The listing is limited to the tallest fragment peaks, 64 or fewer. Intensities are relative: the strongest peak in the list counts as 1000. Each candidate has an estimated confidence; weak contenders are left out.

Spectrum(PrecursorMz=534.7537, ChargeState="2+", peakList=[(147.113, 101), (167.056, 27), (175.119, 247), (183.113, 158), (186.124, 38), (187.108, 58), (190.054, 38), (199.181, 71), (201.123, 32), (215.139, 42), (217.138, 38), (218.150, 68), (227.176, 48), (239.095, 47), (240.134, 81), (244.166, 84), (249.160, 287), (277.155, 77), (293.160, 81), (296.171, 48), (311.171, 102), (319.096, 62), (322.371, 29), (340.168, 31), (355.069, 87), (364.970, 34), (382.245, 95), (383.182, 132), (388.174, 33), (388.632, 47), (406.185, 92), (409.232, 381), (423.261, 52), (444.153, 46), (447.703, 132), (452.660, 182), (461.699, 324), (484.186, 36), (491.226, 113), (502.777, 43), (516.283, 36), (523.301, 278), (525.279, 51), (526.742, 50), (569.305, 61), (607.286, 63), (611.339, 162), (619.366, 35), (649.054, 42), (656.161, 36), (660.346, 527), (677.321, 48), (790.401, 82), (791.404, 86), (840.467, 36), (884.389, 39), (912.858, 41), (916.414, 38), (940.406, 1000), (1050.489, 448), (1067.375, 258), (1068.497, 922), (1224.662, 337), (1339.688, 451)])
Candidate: KFADTPDM[+15.9949]K, toss-up, 60%
Observed mass: 1067.493 Da
Explained peaks:
y_1 147.11
y_7-H2O 2+ 388.17
b_8 2+ 461.70
y_5 607.29
b_6 660.35
y_8 940.41
p 1068.50

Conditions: Source species: Mus musculus. Conditions of this sample: material: RNA pull-down eluate from differentiated neuronal cell lysate; extract: desthiobiotinylated RNA affinity purification. Digestion: trypsin. Recorded on Q Exactive HF. Fragment m/z values are singly charged equivalents where a charge could be assigned, and as recorded otherwise.